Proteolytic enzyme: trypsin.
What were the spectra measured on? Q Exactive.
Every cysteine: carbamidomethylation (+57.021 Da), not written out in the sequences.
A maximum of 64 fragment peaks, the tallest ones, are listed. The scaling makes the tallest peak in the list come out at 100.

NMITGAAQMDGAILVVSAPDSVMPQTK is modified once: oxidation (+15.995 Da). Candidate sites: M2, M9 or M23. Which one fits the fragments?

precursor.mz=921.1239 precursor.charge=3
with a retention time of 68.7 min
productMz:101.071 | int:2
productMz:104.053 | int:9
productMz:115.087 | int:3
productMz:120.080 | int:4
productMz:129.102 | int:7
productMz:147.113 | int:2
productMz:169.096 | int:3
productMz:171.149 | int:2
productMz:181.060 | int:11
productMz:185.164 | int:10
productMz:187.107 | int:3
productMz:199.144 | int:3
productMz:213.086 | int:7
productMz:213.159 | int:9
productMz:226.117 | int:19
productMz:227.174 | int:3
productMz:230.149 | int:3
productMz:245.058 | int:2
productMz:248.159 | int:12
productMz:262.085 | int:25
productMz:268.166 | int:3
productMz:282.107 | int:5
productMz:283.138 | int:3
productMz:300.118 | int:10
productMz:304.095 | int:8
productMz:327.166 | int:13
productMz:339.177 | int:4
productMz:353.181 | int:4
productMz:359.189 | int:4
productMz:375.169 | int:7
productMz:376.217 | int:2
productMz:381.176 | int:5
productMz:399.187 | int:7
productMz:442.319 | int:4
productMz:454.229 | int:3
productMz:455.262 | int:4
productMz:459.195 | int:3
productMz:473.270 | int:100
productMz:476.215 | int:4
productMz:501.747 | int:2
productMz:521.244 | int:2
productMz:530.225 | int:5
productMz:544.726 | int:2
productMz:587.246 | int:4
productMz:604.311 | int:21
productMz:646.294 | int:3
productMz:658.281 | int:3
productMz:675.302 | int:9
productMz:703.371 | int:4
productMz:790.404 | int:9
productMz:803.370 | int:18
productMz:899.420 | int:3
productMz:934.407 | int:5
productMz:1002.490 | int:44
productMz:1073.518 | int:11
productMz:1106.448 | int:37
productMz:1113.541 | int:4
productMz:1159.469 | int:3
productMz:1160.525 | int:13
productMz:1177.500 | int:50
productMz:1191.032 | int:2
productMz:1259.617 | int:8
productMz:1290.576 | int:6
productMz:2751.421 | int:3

Answer: M2 (NM[Oxidation]ITGAAQMDGAILVVSAPDSVMPQTK). It is M2, and not M9, that fits b2 at 262.085, b7 at 675.302 and b8 at 803.370. Modification at M2 explains y9 at 1002.490, b11 at 1106.448 and b12 at 1177.500; modification at M23 does not.

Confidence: 99%
Annotation: [(101.071, "imm(Q)"), (104.053, "imm(M)"), (129.102, "y1-18"), (147.113, "y1"), (169.096, "internal AP"), (171.149, "internal VV-28"), (185.164, "internal LV-28"), (187.107, "internal VS"), (199.144, "internal VV"), (213.086, "internal PD"), (213.159, "internal LV"), (226.117, "internal PQ"), (227.174, "internal IL"), (230.149, "y2-18"), (245.058, "b2-17"), (248.159, "y2"), (262.085, "b2"), (282.107, "internal PDS-18"), (300.118, "internal PDS"), (304.095, "internal MDG"), (327.166, "internal PQT"), (359.189, "y3-17"), (375.169, "b3"), (376.217, "y3"), (399.187, "internal PDSV"), (455.262, "y4-18"), (459.195, "b4-17"), (473.270, "y4"), (476.215, "b4"), (501.747, "y9(2+)"), (530.225, "internal PDSVM"), (587.246, "b6-17"), (604.311, "y5"), (658.281, "b7-17"), (675.302, "b7"), (703.371, "y6"), (790.404, "y7"), (803.370, "b8"), (934.407, "b9"), (1002.490, "y9"), (1073.518, "y10"), (1106.448, "b11"), (1159.469, "b12-18"), (1177.500, "b12"), (1259.617, "y12"), (1290.576, "b13")]